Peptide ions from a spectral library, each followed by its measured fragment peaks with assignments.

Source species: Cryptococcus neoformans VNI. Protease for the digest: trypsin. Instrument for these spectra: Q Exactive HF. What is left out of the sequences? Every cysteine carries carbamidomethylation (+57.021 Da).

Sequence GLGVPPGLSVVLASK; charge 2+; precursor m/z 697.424
52.734: 1.2
55.055: 1.5
68.876: 1.0
70.066: 6.1 Imm-P
72.079: 1.8
72.081: 21.0 Imm-V
86.097: 12.3 Imm-L/I
91.035: 1.1
92.804: 1.2
95.165: 1.3
108.250: 1.1
120.081: 2.0
122.798: 1.2
129.097: 2.6
129.102: 43.0 y1-H2O
143.118: 6.8 a2
144.035: 1.4
147.113: 3.1 y1
157.097: 1.9 int GV
159.091: 1.7
163.917: 1.1
165.911: 1.1
168.674: 1.2
171.113: 14.1 b2
185.165: 1.6
186.491: 1.1
201.123: 1.6 int LS
205.144: 1.3
207.319: 1.2
214.118: 1.7
215.459: 1.2
216.098: 2.0
225.159: 4.8
228.134: 63.1 b3
229.119: 1.4
234.145: 2.1 y2
242.186: 1.2
262.542: 1.1
268.164: 1.5 int PGL
281.197: 6.4
282.180: 4.1
284.160: 2.2
299.207: 100.0 a4
325.186: 1.4
327.202: 49.0 b4
341.169: 2.3
357.922: 1.2
364.433: 1.1
365.217: 1.4 int PPGL
396.260: 3.4 a5
418.268: 1.3 y4
424.254: 3.5 b5
485.802: 2.5 y10²⁺
503.861: 1.3
526.261: 1.9
534.326: 85.8 y11²⁺
687.508: 1.2
713.268: 3.2
736.397: 1.5
759.064: 1.3
830.718: 1.4
1067.652: 5.7 y11
1082.824: 1.4
1179.432: 1.3
Probability correct: 0.99

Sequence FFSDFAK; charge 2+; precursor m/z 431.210
70.066: 3.4
72.081: 3.2
84.081: 3.2 Imm-K-NH3
86.097: 18.4
120.081: 100.0 Imm-F
129.102: 5.1 y1-H2O
130.086: 2.3 y1-NH3
136.076: 3.5
147.113: 5.6 y1
175.119: 1.5
199.180: 2.1
200.139: 1.0 y2-H2O
218.150: 5.1 y2
267.149: 34.5 a2
295.144: 4.4 b2
350.134: 4.6 int FSD
365.218: 6.6 y3
374.214: 4.5
421.171: 2.3 int SDFA
480.244: 2.0 y4
487.298: 1.4
567.277: 32.2 y5
657.298: 1.1
696.335: 1.1 y6-H2O
714.345: 9.6 y6
Probability correct: 0.99

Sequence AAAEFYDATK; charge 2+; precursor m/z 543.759
60.045: 7.4
70.066: 23.6
72.081: 38.5
74.061: 11.0 Imm-T
84.045: 5.5 Imm-E-H2O
84.081: 8.7 Imm-K-NH3
86.097: 89.2
88.040: 5.7 Imm-D
101.071: 10.0
102.055: 7.1 Imm-E
110.072: 5.0
115.087: 67.5 a2
120.081: 24.7 Imm-F
127.087: 9.6
129.102: 20.7 y1-H2O
130.086: 7.9 y1-NH3
136.076: 14.3 Imm-Y
143.082: 100.0 b2
145.097: 10.6
147.113: 18.1 y1
155.082: 24.1
157.134: 93.2
169.097: 13.3
170.060: 6.0
173.092: 42.3
173.129: 6.1
175.119: 15.9
185.129: 72.5
187.072: 4.9
187.087: 5.9
201.087: 41.9
201.124: 8.8
202.082: 7.9
213.069: 75.2
214.118: 20.7 b3
233.165: 14.2
240.134: 6.0
243.109: 5.9
244.166: 10.5
248.161: 8.1 y2
249.123: 7.9
272.125: 7.5 int AAE
272.160: 16.4
277.118: 15.4
304.034: 10.2
315.166: 7.5 a4
319.198: 15.4 y3
330.140: 5.0
343.161: 11.6 b4
348.154: 5.4 int AEF
356.194: 5.0
361.183: 46.0
414.690: 29.4
434.226: 19.3 y4
443.223: 7.3
451.738: 5.9
460.251: 45.3
514.260: 8.1
573.334: 30.2
597.288: 21.2 y5
701.392: 11.7
744.354: 27.8 y6
816.423: 6.4
902.467: 8.8
Probability correct: 0.99

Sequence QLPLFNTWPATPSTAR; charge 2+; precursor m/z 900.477
50.939: 4.9
54.364: 4.9
56.363: 5.9
63.213: 5.4
69.664: 5.2
70.066: 22.5 Imm-P
86.097: 14.8 Imm-L/I
93.487: 6.0
119.122: 5.6
120.081: 5.2 Imm-F
125.967: 4.7
127.759: 5.0
160.096: 5.9
171.406: 4.9
175.119: 7.0 y1
183.149: 21.9 int LP-CO
196.145: 12.4
197.128: 26.9
211.144: 28.1 int LP
214.155: 85.9 a2
216.097: 6.7 int NT
218.942: 5.2
224.140: 21.7 b2-H2O
225.123: 7.1 b2-NH3
242.150: 54.0 b2
283.903: 5.8
322.176: 24.3 b3-NH3
339.202: 8.0 b3
358.213: 15.1 int PLF
407.264: 8.5
434.275: 6.2 b4-H2O
435.259: 29.4 b4-NH3
452.288: 8.9 b4
472.255: 22.5 int PLFN
531.288: 86.0 y5
556.286: 7.1
573.303: 18.8 int PLFNT
582.330: 14.7 b5-NH3
599.354: 13.6 b5
632.335: 11.7 y6
713.069: 9.7
713.135: 10.2
731.386: 8.1
759.387: 14.5 int PLFNTW
779.901: 20.2 y14²⁺
780.406: 22.9 y14²⁺+i
800.425: 100.0 y8
Probability correct: 0.99

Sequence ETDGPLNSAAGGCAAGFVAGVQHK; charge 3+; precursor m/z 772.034
70.066: 89.0 Imm-P
72.081: 56.7 Imm-V
84.045: 14.9 Imm-E-H2O
86.097: 69.7 Imm-L/I
88.040: 13.7 Imm-D
102.055: 20.3 a1
120.081: 65.9 Imm-F
129.103: 38.6 y1-H2O
133.043: 11.1 Imm-C(cam)
136.076: 12.9
140.071: 11.0
147.113: 22.1 y1
169.134: 9.7
171.113: 9.8 int VA
175.119: 16.0
183.149: 20.5 int PL-CO
185.092: 33.5
191.066: 9.7
191.118: 9.7
195.076: 22.9
197.129: 20.0
201.123: 15.0
203.103: 33.4 a2
211.144: 11.4 int PL
213.087: 42.2 b2-H2O
213.702: 100.0
213.715: 21.5
229.118: 13.8
231.098: 35.9 b2
240.134: 11.0
266.161: 9.7 y2-H2O
284.172: 14.1 y2
310.103: 19.1
316.187: 38.5
325.186: 25.0 int PLN
328.113: 28.5 b3-H2O
346.122: 11.9 b3
355.196: 12.8
371.240: 16.7
385.136: 55.5 b4-H2O
403.146: 11.4 b4
412.229: 18.2 y3
412.257: 10.6
417.155: 12.2
436.181: 14.6
454.195: 15.3
482.188: 38.0 b5-H2O
549.266: 12.6
567.277: 27.4
568.321: 42.5 y5
570.250: 10.5
577.261: 17.9
595.270: 48.4 b6-H2O
613.285: 11.3 b6
638.656: 9.6
639.357: 59.1 y6
679.831: 19.0 y14²⁺
680.333: 20.7 y14²⁺+i
715.356: 17.1 y15²⁺
727.324: 10.3 b7
738.422: 25.8 y7
750.870: 28.7 y16²⁺
794.385: 18.5 y17²⁺
794.887: 24.5 y17²⁺+i
Probability correct: 0.99

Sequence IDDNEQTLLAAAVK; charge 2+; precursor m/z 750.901
70.066: 18.8
72.081: 21.3 Imm-V
84.081: 6.6 Imm-K-NH3
86.097: 100.0 Imm-L/I
87.056: 3.9 Imm-N
88.040: 4.6 Imm-D
89.071: 4.4
101.071: 3.6 Imm-Q
102.055: 4.5 Imm-E
120.081: 22.2
129.102: 18.0 y1-H2O
130.086: 5.5 y1-NH3
136.076: 11.4
143.118: 5.9 int AV-CO
147.113: 27.5 y1
159.091: 3.8
169.134: 11.3
171.113: 7.8 int AV
175.119: 6.1
183.076: 6.2
183.113: 6.1
187.072: 4.2
187.144: 5.7
197.128: 12.0
200.103: 15.6
201.123: 13.0 a2
212.613: 52.8
212.626: 6.3
229.118: 24.2 b2
233.164: 16.1
242.149: 3.6 int AAV
243.133: 4.0
246.181: 15.2 y2
257.124: 14.2
261.159: 4.6
272.070: 4.1
282.181: 7.2
290.081: 5.0
300.155: 5.8
300.191: 4.4 y3-NH3
315.203: 6.6
317.218: 19.4 y3
342.214: 6.9
344.144: 11.4 b3
359.119: 4.0 int DNE
370.208: 6.7
388.255: 18.7 y4
397.208: 3.6
419.137: 5.0
440.179: 3.7 b4-H2O
458.188: 5.3 b4
459.292: 24.3 y5
471.255: 4.1
474.146: 6.7 int DDNE
487.250: 12.6
499.250: 8.0
558.287: 10.4
572.376: 17.6 y6
587.232: 9.5 b5
685.457: 11.0 y7
701.862: 4.9
710.838: 8.9
786.507: 15.9 y8
914.566: 5.0 y9
Probability correct: 0.99